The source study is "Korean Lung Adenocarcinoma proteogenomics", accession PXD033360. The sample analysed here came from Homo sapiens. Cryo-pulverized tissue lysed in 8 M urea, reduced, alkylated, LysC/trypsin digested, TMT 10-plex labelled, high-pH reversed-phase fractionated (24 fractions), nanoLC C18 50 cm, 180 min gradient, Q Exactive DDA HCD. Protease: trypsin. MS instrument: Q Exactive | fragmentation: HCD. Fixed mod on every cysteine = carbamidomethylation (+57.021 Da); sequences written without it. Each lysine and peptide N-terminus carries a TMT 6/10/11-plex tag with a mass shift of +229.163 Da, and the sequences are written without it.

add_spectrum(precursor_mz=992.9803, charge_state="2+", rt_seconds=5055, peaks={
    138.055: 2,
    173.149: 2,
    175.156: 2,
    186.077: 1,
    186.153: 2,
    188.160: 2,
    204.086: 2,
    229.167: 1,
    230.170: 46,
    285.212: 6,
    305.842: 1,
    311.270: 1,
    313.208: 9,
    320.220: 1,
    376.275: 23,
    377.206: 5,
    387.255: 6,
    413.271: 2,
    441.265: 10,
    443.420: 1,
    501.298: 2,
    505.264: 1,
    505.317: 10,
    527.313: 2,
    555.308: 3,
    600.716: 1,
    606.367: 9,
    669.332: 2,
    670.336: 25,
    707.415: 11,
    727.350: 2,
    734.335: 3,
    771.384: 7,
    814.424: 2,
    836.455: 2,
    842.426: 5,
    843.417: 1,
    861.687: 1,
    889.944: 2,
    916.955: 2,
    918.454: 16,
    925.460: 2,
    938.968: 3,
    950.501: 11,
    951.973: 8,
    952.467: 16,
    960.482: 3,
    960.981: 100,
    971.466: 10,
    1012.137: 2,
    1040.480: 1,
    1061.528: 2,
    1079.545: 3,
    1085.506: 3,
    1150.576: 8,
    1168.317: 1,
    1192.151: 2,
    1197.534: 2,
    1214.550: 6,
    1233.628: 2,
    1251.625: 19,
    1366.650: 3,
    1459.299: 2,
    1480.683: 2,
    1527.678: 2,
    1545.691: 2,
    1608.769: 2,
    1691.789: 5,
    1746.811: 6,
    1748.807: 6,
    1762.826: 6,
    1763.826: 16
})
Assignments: 376.275 = y1 | 505.317 = y2 | 606.367 = y3 | 707.415 = y4 | 836.455 = y5 | 950.501 = y6 | 1079.545 = y7 | 1150.576 = y8 | 1251.625 = y9 | 1366.650 = y10 | 1480.683 = y11 | 1608.769 = y12 | 377.206 = b1 | 505.264 = b2 | 734.335 = b4 | 1061.528 = y7-H2O | 1233.628 = y9-H2O | 441.265 = b2-CH4SO | 555.308 = b3-CH4SO | 670.336 = b4-CH4SO | 771.384 = b5-CH4SO | 842.426 = b6-CH4SO | 971.466 = b7-CH4SO | 1085.506 = b8-CH4SO | 1214.550 = b9-CH4SO | 1545.691 = b12-CH4SO | 960.981 = precursor-CH4SO(2+) | 230.170 = cleaved tag
Hits:
1) M[Oxidation]QNDTAENETTEK, probability 0.99
Modified residues: oxidation on M1
Elemental formula: C74[13C]8H135N19[15N]2O33S
Precursor error: -0.0 ppm
Matched intensity: 68%
Bonds covered: 12 of 12
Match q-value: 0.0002
From protein: Caldesmon (CALD1, Q05682)
Stretches of unproven order: none